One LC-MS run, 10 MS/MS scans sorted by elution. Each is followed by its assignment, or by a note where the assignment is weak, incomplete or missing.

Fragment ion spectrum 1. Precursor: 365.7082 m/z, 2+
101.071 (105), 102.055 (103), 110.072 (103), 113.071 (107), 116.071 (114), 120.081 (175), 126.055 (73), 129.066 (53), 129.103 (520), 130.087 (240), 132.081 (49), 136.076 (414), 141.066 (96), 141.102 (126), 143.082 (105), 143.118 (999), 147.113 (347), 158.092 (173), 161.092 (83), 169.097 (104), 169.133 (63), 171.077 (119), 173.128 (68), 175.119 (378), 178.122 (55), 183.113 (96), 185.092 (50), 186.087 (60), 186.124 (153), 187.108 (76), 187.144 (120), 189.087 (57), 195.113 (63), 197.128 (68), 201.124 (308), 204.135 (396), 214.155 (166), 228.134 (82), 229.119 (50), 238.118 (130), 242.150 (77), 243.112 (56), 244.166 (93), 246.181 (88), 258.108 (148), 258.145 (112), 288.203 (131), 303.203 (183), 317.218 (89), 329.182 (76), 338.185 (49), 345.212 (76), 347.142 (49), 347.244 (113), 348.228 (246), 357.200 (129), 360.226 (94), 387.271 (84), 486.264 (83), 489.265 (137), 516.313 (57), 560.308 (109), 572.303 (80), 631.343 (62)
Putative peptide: (cam)-LAADVGK
Conf.: 90%
Modifications: carbamidomethylation on the N-terminus
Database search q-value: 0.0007
Order taken from the database: A3-D4
Annotation: 147.113: y1, 204.135: y2, 303.203: y3, 489.265: y5, 560.308: y6, 242.150: b2, 129.103: y1-H2O, 130.087: y1-NH3, 186.124: y2-H2O, 187.108: y2-NH3, 143.118: a1, 214.155: a2, 258.108: AAD internal

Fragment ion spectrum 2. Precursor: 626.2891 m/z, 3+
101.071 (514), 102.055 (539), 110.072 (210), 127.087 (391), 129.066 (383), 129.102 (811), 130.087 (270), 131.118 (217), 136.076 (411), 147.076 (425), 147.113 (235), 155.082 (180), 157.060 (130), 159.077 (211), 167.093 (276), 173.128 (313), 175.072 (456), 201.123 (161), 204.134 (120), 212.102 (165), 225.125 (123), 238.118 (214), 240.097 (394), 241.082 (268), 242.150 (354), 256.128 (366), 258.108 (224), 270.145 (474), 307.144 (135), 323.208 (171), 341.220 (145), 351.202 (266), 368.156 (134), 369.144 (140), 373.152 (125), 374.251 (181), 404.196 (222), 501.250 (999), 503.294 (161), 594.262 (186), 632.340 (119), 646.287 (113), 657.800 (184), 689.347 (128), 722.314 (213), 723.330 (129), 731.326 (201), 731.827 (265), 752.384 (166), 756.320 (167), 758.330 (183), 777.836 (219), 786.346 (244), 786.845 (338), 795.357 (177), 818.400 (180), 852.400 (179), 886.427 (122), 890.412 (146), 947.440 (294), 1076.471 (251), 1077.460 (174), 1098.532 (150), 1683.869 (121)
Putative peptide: SSLQEQQEEE(cam)EEARK
Conf.: 60%
Alternatives: SSLQEQQEEEE(cam)EARK 15%
Same sequence; the site is what is uncertain.
Annotation, taking the likeliest candidate: 147.113: y1, 374.251: y3, 503.294: y4, 632.340: y5, 818.400: y6, 947.440: y7, 731.326: y11^2+, 795.357: y12^2+, 175.072: b2, 129.102: y1-H2O, 130.087: y1-NH3, 594.262: y9-NH3^2+, 657.800: y10-H2O^2+, 722.314: y11-H2O^2+, 786.346: y12-H2O^2+, 786.845: y12-NH3^2+, 157.060: b2-H2O, 270.145: b3-H2O, 147.076: a2, 101.071: Q immonium, 102.055: E immonium, 731.827: y11^2+ iso1

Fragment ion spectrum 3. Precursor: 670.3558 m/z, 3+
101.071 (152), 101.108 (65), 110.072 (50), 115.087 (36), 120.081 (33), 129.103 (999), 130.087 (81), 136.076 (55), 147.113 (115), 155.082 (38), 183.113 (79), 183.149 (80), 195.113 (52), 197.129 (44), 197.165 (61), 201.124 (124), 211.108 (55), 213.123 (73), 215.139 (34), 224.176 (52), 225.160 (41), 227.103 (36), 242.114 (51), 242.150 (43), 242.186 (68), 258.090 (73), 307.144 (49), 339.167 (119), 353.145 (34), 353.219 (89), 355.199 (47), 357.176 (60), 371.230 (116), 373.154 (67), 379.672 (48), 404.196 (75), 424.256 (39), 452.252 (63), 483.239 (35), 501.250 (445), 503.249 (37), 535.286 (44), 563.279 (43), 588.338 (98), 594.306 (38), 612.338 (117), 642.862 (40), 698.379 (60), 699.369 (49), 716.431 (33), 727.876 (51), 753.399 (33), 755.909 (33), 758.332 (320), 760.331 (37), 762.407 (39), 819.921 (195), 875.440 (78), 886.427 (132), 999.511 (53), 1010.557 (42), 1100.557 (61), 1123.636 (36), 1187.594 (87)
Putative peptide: KLEPSGPISTIKPC(cam)PPC(cam)K
Conf.: 75%
Annotation: 147.113: y1, 307.144: y2, 404.196: y3, 501.250: y4, 758.332: y6, 379.672: y6^2+, 886.427: y7, 999.511: y8, 1100.557: y9, 1187.594: y10, 699.369: y12^2+, 727.876: y13^2+, 819.921: y15^2+, 242.186: b2, 371.230: b3, 612.338: b6, 355.199: b7^2+, 1010.557: b10, 1123.636: b11, 129.103: y1-H2O, 130.087: y1-NH3, 483.239: y4-H2O, 875.440: y16-H2O^2+, 224.176: b2-H2O, 225.160: b2-NH3, 353.219: b3-H2O, 101.108: a1, 155.082: GP internal, 183.113: IS-H2O internal, 195.113: PP internal, 197.129: TI-H2O internal, 201.124: IS internal, 215.139: TI internal, 227.103: EP internal, 242.114: PSG internal, 258.090: PC(cam) internal, 339.167: PSGP internal, 452.252: PSGPI internal

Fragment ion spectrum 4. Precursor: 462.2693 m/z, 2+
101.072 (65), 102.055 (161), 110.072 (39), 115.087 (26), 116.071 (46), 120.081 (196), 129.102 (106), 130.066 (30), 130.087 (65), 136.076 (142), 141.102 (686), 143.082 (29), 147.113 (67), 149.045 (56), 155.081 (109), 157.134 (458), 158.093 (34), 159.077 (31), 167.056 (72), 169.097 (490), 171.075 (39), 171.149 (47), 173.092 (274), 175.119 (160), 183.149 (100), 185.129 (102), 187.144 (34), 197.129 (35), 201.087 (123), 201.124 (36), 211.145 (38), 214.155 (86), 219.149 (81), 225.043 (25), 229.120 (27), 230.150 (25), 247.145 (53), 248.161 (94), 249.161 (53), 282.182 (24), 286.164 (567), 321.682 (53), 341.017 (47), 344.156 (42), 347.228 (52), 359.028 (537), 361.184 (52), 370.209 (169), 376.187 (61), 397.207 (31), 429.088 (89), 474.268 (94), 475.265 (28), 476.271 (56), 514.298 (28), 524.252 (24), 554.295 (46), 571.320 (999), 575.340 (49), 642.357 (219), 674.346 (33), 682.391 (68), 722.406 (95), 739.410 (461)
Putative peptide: ALPAPIE(cam)R
Conf.: 90%
Modifications: carbamidomethylation on E7
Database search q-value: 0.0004
Order taken from the database: A1-L2
Annotation: 175.119: y1, 361.184: y2, 474.268: y3, 571.320: y4, 286.164: y4^2+, 642.357: y5, 321.682: y5^2+, 739.410: y6, 370.209: y6^2+, 185.129: b2, 282.182: b3, 158.093: y1-NH3, 344.156: y2-NH3, 554.295: y4-NH3, 157.134: a2, 141.102: PA-CO internal, 169.097: PA internal, 183.149: LP-CO internal, 211.145: LP internal, 397.207: PIE(cam) internal

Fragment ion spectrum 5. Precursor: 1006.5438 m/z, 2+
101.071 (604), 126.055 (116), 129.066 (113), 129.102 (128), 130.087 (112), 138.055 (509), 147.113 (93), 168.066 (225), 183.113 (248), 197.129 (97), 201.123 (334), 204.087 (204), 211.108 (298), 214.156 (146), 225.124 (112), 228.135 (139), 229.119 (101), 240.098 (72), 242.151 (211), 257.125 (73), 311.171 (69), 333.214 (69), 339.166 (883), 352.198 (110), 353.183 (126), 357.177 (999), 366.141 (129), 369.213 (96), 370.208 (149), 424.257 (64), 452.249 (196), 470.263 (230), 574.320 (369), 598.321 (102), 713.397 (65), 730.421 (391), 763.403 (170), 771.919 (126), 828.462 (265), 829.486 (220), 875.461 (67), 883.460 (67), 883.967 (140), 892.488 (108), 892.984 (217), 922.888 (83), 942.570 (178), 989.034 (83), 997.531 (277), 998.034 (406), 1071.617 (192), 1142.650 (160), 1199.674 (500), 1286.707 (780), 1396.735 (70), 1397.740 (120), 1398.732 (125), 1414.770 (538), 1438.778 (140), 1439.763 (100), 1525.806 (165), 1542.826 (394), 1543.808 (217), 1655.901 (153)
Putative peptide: Q(deam)VQLQQSGAELVRPGSSVK
Conf.: 98%
Modifications: deamidation on Q1
Order taken from the database: Q1-V2, P14-S16, S17-V18
Annotation: 147.113: y1, 333.214: y3, 574.320: y6, 730.421: y7, 829.486: y8, 942.570: y9, 1071.617: y10, 1142.650: y11, 1199.674: y12, 1286.707: y13, 1414.770: y14, 1542.826: y15, 771.919: y15^2+, 1655.901: y16, 828.462: y16^2+, 892.488: y17^2+, 229.119: b2, 357.177: b3, 470.263: b4, 598.321: b5, 1438.778: b13, 129.102: y1-H2O, 130.087: y1-NH3, 713.397: y7-NH3, 1397.740: y14-NH3, 1525.806: y15-NH3, 763.403: y15-NH3^2+, 211.108: b2-H2O, 339.166: b3-H2O, 452.249: b4-H2O, 201.123: a2, 997.531: precursor-H2O^2+, 998.034: precursor-NH3^2+, 129.066: GA internal, 214.156: QL-CO internal, 228.135: VQ internal, 242.151: QL internal, 257.125: QQ internal, 370.208: QLQ internal, 101.071: Q immonium, 892.984: y17^2+ iso1, 1398.732: y14-NH3 iso1

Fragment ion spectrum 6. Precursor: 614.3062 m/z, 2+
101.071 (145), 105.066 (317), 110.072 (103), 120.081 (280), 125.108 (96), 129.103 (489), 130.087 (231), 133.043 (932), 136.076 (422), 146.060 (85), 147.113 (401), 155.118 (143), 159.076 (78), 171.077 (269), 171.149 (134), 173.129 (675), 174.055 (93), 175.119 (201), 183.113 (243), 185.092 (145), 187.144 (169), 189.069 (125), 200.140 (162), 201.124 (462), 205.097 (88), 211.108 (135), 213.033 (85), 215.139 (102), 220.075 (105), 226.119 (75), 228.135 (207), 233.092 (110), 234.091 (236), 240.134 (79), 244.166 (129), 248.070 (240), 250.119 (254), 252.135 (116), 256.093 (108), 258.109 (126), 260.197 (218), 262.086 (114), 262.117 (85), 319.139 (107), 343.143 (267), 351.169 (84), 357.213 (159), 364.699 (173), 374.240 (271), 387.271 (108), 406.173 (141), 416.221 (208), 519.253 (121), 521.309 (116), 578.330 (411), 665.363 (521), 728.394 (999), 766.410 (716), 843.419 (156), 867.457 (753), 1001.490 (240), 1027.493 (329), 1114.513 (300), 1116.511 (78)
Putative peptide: LSC(cam)TTSGFNIK
Conf.: 75%
Annotation: 147.113: y1, 260.197: y2, 374.240: y3, 521.309: y4, 578.330: y5, 665.363: y6, 766.410: y7, 867.457: y8, 1027.493: y9, 1114.513: y10, 201.124: b2, 129.103: y1-H2O, 130.087: y1-NH3, 357.213: y3-NH3, 183.113: b2-H2O, 343.143: b3-H2O, 173.129: a2, 200.140: NI-CO internal, 205.097: GF internal, 220.075: SC(cam)-CO internal, 228.135: NI internal, 234.091: C(cam)T-CO internal, 248.070: SC(cam) internal, 262.086: C(cam)T internal, 262.117: FN internal, 319.139: GFN internal, 406.173: SGFN internal, 120.081: F immonium, 133.043: C(cam) immonium

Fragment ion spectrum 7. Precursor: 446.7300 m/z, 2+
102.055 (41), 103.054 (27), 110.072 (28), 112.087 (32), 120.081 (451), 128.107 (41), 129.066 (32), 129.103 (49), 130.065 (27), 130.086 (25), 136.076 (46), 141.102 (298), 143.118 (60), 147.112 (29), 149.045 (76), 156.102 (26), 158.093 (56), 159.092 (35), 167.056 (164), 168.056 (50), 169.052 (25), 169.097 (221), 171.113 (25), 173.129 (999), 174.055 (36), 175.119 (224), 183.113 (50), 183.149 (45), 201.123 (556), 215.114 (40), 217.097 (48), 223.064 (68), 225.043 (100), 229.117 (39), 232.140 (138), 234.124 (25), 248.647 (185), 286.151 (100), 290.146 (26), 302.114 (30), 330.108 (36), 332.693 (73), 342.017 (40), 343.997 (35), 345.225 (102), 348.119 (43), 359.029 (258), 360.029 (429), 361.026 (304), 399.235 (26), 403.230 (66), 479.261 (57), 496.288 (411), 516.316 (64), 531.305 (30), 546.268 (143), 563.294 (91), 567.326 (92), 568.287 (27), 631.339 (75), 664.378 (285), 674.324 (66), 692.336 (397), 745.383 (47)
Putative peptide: SLEW(diox)IGR
Conf.: 90%
Modifications: dioxidation on W4
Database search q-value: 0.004
Order taken from the database: S1-L2
Annotation: 175.119: y1, 232.140: y2, 345.225: y3, 563.294: y4, 692.336: y5, 201.123: b2, 158.093: y1-NH3, 215.114: y2-NH3, 546.268: y4-NH3, 674.324: y5-H2O, 183.113: b2-H2O, 173.129: a2, 102.055: E immonium, 112.087: R-NH3 immonium, 159.092: W immonium

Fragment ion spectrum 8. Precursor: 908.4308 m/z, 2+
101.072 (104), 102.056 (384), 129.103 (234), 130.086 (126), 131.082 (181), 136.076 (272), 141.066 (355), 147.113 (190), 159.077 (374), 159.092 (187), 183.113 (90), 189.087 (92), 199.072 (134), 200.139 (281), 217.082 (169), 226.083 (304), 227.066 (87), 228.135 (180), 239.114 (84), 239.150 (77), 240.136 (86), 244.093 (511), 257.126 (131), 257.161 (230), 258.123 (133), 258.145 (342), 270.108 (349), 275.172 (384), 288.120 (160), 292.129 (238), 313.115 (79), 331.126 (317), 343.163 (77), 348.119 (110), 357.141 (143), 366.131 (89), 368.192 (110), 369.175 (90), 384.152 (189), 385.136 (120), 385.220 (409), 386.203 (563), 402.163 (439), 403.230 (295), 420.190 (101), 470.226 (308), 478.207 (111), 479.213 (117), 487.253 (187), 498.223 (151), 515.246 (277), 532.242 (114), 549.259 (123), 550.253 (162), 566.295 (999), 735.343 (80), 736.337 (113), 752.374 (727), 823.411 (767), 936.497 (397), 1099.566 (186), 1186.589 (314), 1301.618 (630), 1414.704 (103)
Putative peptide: ASENIDSYLAWYQQK
Conf.: 75%
Annotation: 147.113: y1, 275.172: y2, 403.230: y3, 566.295: y4, 752.374: y5, 823.411: y6, 936.497: y7, 1099.566: y8, 1186.589: y9, 1301.618: y10, 1414.704: y11, 159.077: b2, 288.120: b3, 402.163: b4, 515.246: b5, 129.103: y1-H2O, 130.086: y1-NH3, 257.161: y2-H2O, 258.145: y2-NH3, 385.220: y3-H2O, 386.203: y3-NH3, 735.343: y5-NH3, 141.066: b2-H2O, 270.108: b3-H2O, 384.152: b4-H2O, 385.136: b4-NH3, 498.223: b5-NH3, 131.082: a2, 487.253: a5, 189.087: SE-CO internal, 199.072: SE-H2O internal, 200.139: NI-CO internal, 217.082: SE internal, 226.083: EN-H2O internal, 228.135: NI internal, 244.093: EN internal, 257.126: QQ internal, 258.123: AW internal, 292.129: YQ internal, 313.115: SEN-H2O internal, 331.126: SEN internal, 343.163: NID internal, 348.119: DSY-H2O internal, 366.131: DSY internal, 420.190: YQQ internal, 478.207: WYQ internal, 479.213: IDSY internal, 101.072: Q immonium, 102.056: E immonium, 136.076: Y immonium, 159.092: W immonium

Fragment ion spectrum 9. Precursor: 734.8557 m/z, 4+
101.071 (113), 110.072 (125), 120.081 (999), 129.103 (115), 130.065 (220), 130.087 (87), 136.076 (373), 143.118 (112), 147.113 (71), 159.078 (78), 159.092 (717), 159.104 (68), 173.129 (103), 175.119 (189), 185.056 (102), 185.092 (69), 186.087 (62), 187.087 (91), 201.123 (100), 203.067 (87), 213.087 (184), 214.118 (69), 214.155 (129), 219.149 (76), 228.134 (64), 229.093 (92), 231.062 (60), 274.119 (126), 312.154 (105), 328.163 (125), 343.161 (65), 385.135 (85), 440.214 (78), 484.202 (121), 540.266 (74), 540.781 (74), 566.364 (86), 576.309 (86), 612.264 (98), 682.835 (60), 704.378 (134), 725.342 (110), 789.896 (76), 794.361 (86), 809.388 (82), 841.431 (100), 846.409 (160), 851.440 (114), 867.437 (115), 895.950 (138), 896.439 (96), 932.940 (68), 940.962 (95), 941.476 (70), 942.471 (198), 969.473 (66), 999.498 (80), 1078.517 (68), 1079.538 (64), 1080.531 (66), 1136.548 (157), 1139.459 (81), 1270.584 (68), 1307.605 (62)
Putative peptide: DDPDVQISWFVNNVEVHTAQTQTHR
Conf.: 90%
Modifications: none
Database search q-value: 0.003
Order taken from the database: P3-W9, V11-V16, A19-H24
Annotation: 175.119: y1, 841.431: y7, 942.471: y8, 1079.538: y9, 540.266: y9^2+, 867.437: y15^2+, 940.962: y16^2+, 231.062: b2, 809.388: y14-NH3^2+, 203.067: a2, 312.154: PDV internal, 328.163: VNN internal, 343.161: DVQ internal, 440.214: PDVQ internal, 101.071: Q immonium, 110.072: H immonium, 120.081: F immonium, 159.092: W immonium

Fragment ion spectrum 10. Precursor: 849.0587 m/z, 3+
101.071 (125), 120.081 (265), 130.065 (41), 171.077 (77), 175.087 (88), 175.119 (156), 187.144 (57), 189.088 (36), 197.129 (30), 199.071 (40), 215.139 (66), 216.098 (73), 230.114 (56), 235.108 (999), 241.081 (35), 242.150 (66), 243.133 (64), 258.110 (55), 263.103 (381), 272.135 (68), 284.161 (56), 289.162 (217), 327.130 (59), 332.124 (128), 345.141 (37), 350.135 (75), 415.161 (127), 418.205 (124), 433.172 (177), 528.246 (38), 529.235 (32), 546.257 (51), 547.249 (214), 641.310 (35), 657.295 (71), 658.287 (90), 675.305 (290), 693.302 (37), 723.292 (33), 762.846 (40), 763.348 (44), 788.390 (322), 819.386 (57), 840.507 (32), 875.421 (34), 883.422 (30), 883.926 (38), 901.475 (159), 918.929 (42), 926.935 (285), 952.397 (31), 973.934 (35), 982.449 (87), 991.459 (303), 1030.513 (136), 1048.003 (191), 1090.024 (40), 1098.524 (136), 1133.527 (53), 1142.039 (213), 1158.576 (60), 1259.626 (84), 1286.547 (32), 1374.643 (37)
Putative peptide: DFSTLESQLQDTQELLQEENR, carrying a sodium ion in place of a proton (+21.982 Da) at an undetermined site
Conf.: 90%
Annotation: 175.119: y1, 289.162: y2, 418.205: y3, 547.249: y4, 675.305: y5, 788.390: y6, 901.475: y7, 1030.513: y8, 1158.576: y9, 1259.626: y10, 762.846: y12^2+, 819.386: y13^2+, 883.422: y14^2+, 926.935: y15^2+, 991.459: y16^2+, 1048.003: y17^2+, 1098.524: y18^2+, 1142.039: y19^2+, 263.103: b2, 350.135: b3, 1286.547: b11, 272.135: y2-NH3, 529.235: y4-H2O, 657.295: y5-H2O, 982.449: y16-H2O^2+, 1133.527: y19-NH3^2+, 332.124: b3-H2O, 433.172: b4-H2O, 546.257: b5-H2O, 235.108: a2, 171.077: ST-H2O internal, 187.144: TL-CO internal, 189.088: ST internal, 197.129: TL-H2O internal, 215.139: TL internal, 216.098: SQ internal, 230.114: TQ internal, 242.150: QL internal, 243.133: LE internal, 258.110: QE internal, 327.130: ESQ-H2O internal, 345.141: ESQ internal, 101.071: Q immonium, 120.081: F immonium, 763.348: y12^2+ iso1, 883.926: y14^2+ iso1

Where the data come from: Protease used: trypsin. MS2 spectra: HCD, acquired on Q Exactive HF.